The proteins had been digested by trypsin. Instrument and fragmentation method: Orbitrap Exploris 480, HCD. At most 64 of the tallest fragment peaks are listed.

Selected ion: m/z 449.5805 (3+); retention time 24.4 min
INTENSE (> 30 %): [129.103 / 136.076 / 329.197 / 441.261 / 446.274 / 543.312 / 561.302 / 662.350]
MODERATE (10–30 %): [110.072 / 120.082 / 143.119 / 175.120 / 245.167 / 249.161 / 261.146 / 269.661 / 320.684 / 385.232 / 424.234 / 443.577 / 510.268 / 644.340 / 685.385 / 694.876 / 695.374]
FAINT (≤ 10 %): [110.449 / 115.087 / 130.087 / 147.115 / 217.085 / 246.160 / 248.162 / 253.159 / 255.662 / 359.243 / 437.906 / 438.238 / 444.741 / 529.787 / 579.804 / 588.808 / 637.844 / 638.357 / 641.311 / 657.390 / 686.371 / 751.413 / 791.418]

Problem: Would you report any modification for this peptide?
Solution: Nope.

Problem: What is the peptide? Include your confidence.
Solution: GIRNPFTDSLAR (confidence 99%)

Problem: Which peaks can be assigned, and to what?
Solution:
Imm-F 120.082
a2 143.119
y1 175.120
internal-TD 217.085
y2 246.160
b5-NH3²⁺ 261.146
b5²⁺ 269.661
y3 359.243
b4-NH3 424.234
b4 441.261
precursor-H2O³⁺ 443.577
y8-H2O²⁺ 444.741
y4 446.274
y5 561.302
y10-H2O²⁺ 579.804
y10²⁺ 588.808
y6-H2O 644.340
a6 657.390
y6 662.350
b6 685.385
y7-H2O 791.418

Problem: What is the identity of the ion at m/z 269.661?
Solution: m/z 269.661 is identified as b5²⁺, representing the first 5 residues (GIRNP), charge 2+.